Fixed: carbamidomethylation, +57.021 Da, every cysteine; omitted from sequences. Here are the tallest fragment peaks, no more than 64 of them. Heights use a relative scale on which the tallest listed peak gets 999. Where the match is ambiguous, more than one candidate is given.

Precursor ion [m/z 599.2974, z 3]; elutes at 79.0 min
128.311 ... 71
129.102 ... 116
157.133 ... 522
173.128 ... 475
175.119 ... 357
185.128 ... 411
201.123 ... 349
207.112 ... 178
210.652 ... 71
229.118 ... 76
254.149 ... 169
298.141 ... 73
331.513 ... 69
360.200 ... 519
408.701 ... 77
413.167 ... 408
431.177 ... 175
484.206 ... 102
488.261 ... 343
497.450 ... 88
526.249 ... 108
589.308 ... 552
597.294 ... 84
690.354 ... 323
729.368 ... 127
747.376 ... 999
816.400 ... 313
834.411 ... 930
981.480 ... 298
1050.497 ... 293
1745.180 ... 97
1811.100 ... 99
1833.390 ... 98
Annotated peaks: y_1 +R = 175.119, y_3 +GQ = 360.200, y_4 +Q = 488.261, y_5 +T = 589.308, y_6 +T = 690.354, y_7 +G = 747.376, y_8 +S = 834.411, y_9 +F = 981.480, b_2 +IA = 185.128, y_7-H2O = 729.368, y_8-H2O = 816.400, y_8-H2O++ = 408.701, y_10-H2O = 1050.497, y_10-NH3++ = 526.249, b_3-H2O = 254.149, b_6-H2O = 597.294, a_2 = 157.133, int(SI-CO) = 173.128, int(SI) = 201.123, int(ID) = 229.118, int(SIDD) = 431.177
Assignment: IASIDDLSFSGTTQGQR, firm, 99%
Modifications: none
Formula: C75H122N22O29
Calculated monoisotopic mass: 1794.8748 Da
From protein: Amidase enhancer (lytB, Q02113)
Residues: 588-604
Protein's organism: Bacillus subtilis
Stretches of unproven order: I1-A2, S3-S8, G15-Q16

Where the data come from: Species listed for the study: Escherichia coli and Bacillus subtilis subsp. subtilis 6051-HGW. Recorded for this sample: strain: ATCC 6051; material: cells; medium: Bacillus minimal medium with glucose; treatment: glucose-2-13C labeling; dose: 0% 13C2 glucose (natural abundance). Protein cleavage by trypsin. Recorded with HCD fragmentation (instrument: Q Exactive Plus).